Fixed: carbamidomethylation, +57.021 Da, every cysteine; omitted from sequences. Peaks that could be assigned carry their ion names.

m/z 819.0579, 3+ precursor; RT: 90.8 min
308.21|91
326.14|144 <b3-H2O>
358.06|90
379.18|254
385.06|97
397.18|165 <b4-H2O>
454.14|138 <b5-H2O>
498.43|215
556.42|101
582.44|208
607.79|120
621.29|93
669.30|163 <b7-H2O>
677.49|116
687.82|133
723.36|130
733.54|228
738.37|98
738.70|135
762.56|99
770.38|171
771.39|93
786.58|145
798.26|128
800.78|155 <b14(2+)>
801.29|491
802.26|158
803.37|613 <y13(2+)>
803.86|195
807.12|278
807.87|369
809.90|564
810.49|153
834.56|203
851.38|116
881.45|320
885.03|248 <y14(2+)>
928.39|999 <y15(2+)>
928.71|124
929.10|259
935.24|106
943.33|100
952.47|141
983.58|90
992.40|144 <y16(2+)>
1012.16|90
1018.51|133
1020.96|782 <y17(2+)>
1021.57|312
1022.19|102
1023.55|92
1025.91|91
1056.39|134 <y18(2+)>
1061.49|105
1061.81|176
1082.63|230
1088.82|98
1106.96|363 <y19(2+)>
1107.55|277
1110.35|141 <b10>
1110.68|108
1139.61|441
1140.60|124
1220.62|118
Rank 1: ELTAGQSYPYLFTQCEAIHAR
P(correct): 90%
Modified residues: only the fixed ones
Chemical formula: C109H163N29O34S
Mass error: -4.9 ppm
Bonds covered: 9 of 20
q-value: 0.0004
Protein: Peptidase M1 leukotriene A4 hydrolase/aminopeptidase C-terminal domain-containing protein (AB1Y20_018001, A0AB34JNL5)
Residues: 125-145
Observed mass: 2454.152 Da
Order taken from the database: E1-L2, P9-Y10, L11-Q14, C15-R21

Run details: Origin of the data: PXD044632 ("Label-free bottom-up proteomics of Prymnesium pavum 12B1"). Species: Prymnesium parvum. Sample conditions: strain: 12B1; material: lyophilized cell pellet; extract: tryptic peptides (urea/SDS lysate). Peptides were generated by digestion with trypsin. Which instrument and fragmentation? Orbitrap Fusion and CID. The fragment scans are low resolution (about ±0.5 m/z).